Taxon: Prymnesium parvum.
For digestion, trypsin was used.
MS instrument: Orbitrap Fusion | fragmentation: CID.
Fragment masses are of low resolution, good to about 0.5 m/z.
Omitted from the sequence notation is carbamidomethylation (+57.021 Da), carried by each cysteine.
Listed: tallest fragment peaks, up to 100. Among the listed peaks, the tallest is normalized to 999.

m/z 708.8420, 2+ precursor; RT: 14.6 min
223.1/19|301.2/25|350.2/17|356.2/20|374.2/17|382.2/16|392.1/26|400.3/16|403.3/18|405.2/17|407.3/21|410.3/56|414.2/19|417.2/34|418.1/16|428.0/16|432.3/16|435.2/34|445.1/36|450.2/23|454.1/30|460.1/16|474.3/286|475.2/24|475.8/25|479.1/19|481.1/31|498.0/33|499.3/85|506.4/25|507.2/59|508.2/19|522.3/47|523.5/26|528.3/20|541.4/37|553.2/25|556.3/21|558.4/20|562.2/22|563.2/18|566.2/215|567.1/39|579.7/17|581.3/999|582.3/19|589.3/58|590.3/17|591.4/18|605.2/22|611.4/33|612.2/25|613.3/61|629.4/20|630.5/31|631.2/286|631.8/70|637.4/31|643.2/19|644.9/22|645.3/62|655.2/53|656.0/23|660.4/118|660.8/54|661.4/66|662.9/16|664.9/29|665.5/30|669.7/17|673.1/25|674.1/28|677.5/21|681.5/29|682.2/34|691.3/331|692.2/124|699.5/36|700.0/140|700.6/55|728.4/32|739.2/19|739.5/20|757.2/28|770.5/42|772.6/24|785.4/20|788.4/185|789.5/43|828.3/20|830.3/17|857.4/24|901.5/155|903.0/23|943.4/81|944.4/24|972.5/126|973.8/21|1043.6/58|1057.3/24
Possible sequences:
1. GSNDAALQADGGGKR 99%
Modified residues: none
Elemental formula: C55H93N21O23
Monoisotopic mass: 1415.6753 Da
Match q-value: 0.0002
Protein: Uncharacterized protein (AB1Y20_011608, A0AB34IHX1)
Protein's organism: Prymnesium parvum
Explained peaks: 474.3 = y5+, 589.3 = y6+, 660.4 = y7+, 788.4 = y8+, 901.5 = y9+, 972.5 = y10+, 1043.6 = y11+, 445.1 = b5+, 629.4 = b7+, 943.4 = b10+, 356.2 = b4-H2O+, 499.3 = b6-NH3+, 611.4 = b7-H2O+, 700.0 = precursor-H2O++, 475.2 = y5+ iso1, 590.3 = y6+ iso1, 789.5 = y8+ iso1, 944.4 = b10+ iso1